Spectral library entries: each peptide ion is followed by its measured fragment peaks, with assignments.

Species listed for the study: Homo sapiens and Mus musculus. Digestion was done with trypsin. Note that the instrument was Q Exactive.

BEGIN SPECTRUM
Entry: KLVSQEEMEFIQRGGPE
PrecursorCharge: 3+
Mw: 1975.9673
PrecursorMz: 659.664
mz	height %	Annotation
136.075	5
175.118	3
178.052	8
183.149	5
210.025	6
212.040	3
216.098	7	internal SQ
227.102	3	y2-H2O
233.095	3	internal EM-CO
233.164	12	internal FI-CO
242.186	4	b2
245.112	45	y2
249.122	3
259.092	4	internal EE
261.089	12	internal EM
261.159	3	internal FI
302.133	4	y3
313.154	3	y6-H2O++
323.243	4	b3-H2O
341.254	14	b3
345.140	5	internal SQE
359.154	4	y4
378.705	6	y7++
390.133	4	internal EEM
428.286	3	b4
444.206	3	internal VSQE
452.233	3	y8++
474.183	4	internal SQEE
498.229	5	y5-NH3
515.256	34	y5
556.345	7	b5
560.285	4
608.276	4
625.303	15	y6-H2O
626.290	21	y6-NH3
643.314	100	y6
654.023	4
685.389	13	b6
721.358	3
734.263	4
756.398	71	y7
786.435	4	a7
796.420	6	b7-H2O
809.914	7	b13++
814.429	44	b7
837.075	3
853.439	3
858.429	3	b15-NH3++
866.933	7	b15++
867.438	11	b15++ isotope
869.467	3
886.445	4	y8-NH3
903.466	60	y8
927.457	3	b8-H2O
945.467	21	b8
1014.498	8	y9-H2O
1032.508	21	y9
1046.511	3	a9
1056.508	4	b9-H2O
1057.494	4	b9-NH3
1074.511	47	b9
1163.539	7	y10
1204.577	3
1221.577	21	b10
END SPECTRUM
Confidence in the match: secure, 99%

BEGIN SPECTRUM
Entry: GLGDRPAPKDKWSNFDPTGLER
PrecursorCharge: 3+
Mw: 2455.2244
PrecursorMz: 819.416
mz	height %	Annotation
175.119	23	y1
178.053	32
199.180	7
210.025	13
227.174	9
499.261	7	b5
504.264	9	b10++
568.317	27	b11++
647.353	12
652.348	12	b12-H2O++
653.343	7
661.352	14	b12++
661.851	18	b12++ isotope
667.351	10	b7
672.367	85	y6
690.890	17
704.872	11	b13++
705.367	14
706.026	6
713.895	8
725.897	8
726.403	12
738.422	7
762.389	14
787.392	21	y7
790.418	11
790.918	16
807.733	8
813.745	25	prec-NH3+++
823.407	8
835.428	7	b15++
835.925	14
883.485	9
883.970	18
884.929	12
892.496	9	b9
892.938	29	b16++
905.432	7
932.008	45
932.508	100
934.465	16	y8
965.472	7
988.011	8
996.536	12
1007.525	15	b10
1048.495	15	y9
1118.527	7
1135.528	30	y10
1136.560	21
1137.539	8
1321.625	15	y11
1322.630	16	y11 isotope
END SPECTRUM
Confidence in the match: secure, 99%

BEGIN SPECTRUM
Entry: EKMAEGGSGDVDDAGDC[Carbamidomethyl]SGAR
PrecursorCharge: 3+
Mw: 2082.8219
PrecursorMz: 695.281
mz	height %	Annotation
150.136	7
175.119	23	y1
187.108	8
231.061	11	internal DD
238.594	8
240.135	14	b2-H2O
260.088	9	internal SGD
287.342	8
303.177	10	y3
325.159	10
341.218	13
353.157	19
390.210	14	y4
452.227	20
474.081	9
526.666	9
550.242	28	y5
588.334	14
615.020	9
642.356	34
643.373	9
665.263	17	y6
666.278	9
722.285	100	y7
723.298	13
793.324	28	y8
840.451	12
885.436	16
908.352	32	y9
939.526	25
944.378	11	b10-H2O
962.396	28
1023.378	28	y10
END SPECTRUM
Confidence in the match: secure, 99%